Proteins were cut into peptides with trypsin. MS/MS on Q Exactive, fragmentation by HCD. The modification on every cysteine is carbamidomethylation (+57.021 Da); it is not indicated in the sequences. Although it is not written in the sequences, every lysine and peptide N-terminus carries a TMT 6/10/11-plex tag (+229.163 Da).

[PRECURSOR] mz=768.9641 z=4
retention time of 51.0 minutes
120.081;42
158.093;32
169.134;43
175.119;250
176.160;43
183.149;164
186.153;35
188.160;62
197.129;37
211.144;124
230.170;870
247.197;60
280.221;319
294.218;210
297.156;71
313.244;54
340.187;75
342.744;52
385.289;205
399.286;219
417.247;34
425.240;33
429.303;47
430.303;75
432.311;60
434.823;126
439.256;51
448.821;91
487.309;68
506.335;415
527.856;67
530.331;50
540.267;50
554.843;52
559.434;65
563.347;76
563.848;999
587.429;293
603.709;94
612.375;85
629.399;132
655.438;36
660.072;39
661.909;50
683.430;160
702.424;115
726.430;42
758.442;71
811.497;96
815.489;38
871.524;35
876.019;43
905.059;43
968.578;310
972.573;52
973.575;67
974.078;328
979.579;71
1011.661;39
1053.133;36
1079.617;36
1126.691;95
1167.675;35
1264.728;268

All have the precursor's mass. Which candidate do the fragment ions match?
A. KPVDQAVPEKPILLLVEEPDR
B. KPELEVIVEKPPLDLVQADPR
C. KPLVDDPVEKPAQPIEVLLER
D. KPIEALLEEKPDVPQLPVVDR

Choice C, KPLVDDPVEKPAQPIEVLLER. Count the b and y ions that match: 4 for A, 4 for B, 29 for C and 5 for D.

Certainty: firm, 99%
Assignments: 175.119 y1; 417.247 y3; 530.331 y4; 629.399 y5; 758.442 y6; 871.524 y7; 968.578 y8; 1167.675 y10; 1264.728 y11; 811.497 y12(2+); 876.019 y13(2+); 974.078 y15(2+); 587.429 b1; 294.218 b1(2+); 342.744 b2(2+); 399.286 b3(2+); 448.821 b4(2+); 1011.661 b5; 506.335 b5(2+); 1126.691 b6; 563.848 b6(2+); 612.375 b7(2+); 661.909 b8(2+); 726.430 b9(2+); 905.059 b10(2+); 603.709 b10(3+); 1053.133 b13(2+); 702.424 b13(3+); 815.489 b16(3+); 158.093 y1-17; 1079.617 y9-17; 554.843 b6-18(2+); 559.434 a1; 169.134 internal-PV-28; 183.149 internal-PL-28; 197.129 internal-PV; 211.144 internal-PL; 297.156 internal-PAQ; 340.187 internal-PIE; 425.240 internal-PLVD; 439.256 internal-PIEV; 487.309 internal-EK; 540.267 internal-PLVDD; 683.430 internal-PVEK; 230.170 cleaved tag